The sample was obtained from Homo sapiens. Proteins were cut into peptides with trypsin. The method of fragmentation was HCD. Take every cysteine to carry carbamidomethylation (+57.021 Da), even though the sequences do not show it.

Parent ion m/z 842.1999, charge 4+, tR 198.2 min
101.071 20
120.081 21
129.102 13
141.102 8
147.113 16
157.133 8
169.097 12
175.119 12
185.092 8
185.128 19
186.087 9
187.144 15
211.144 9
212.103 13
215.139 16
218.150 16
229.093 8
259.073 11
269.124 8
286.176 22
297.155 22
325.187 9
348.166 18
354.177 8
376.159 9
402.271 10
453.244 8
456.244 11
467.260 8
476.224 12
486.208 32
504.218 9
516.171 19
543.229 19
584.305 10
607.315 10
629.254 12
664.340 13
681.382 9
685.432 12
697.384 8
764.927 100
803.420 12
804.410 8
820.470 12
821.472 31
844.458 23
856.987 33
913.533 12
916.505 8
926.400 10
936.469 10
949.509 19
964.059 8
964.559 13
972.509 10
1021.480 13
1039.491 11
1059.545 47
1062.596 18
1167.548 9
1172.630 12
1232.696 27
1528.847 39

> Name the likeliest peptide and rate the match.
  GGGGFGAGPGPGGLQSGQTIALPAQGLIEFRDALAK [99%]

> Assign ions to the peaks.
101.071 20 imm Q
120.081 21 imm F
129.102 13 y1-H2O
141.102 8 internal PA-CO
147.113 16 y1
157.133 8 internal IA-CO
169.097 12 internal PA
175.119 12 unknown
185.092 8 unknown
185.128 19 internal IA
186.087 9 internal GQ
187.144 15 internal TI-CO
211.144 9 internal LP
212.103 13 internal GPG
215.139 16 internal TI
218.150 16 y2
229.093 8 b4
259.073 11 unknown
269.124 8 internal GPGG
286.176 22 internal TIA
297.155 22 internal PAQ
325.187 9 internal PGGL
348.166 18 a5
354.177 8 internal PAQG
376.159 9 b5
402.271 10 y4
453.244 8 internal PGGLQ
456.244 11 unknown
467.260 8 internal PAQGL
476.224 12 a7
486.208 32 b7-H2O
504.218 9 b7
516.171 19 unknown
543.229 19 b8-H2O
584.305 10 unknown
607.315 10 unknown
629.254 12 unknown
664.340 13 unknown
681.382 9 unknown
685.432 12 unknown
697.384 8 unknown
764.927 100 y14++
803.420 12 unknown
804.410 8 unknown
820.470 12 y7
821.472 31 y15++
844.458 23 unknown
856.987 33 y16++
913.533 12 y17++
916.505 8 unknown
926.400 10 b13
936.469 10 unknown
949.509 19 y8
964.059 8 y18++
964.559 13 y18++ isotope
972.509 10 unknown
1021.480 13 b14-H2O
1039.491 11 b14
1059.545 47 unknown
1062.596 18 y9
1167.548 9 b15
1172.630 12 unknown
1232.696 27 y11
1528.847 39 y14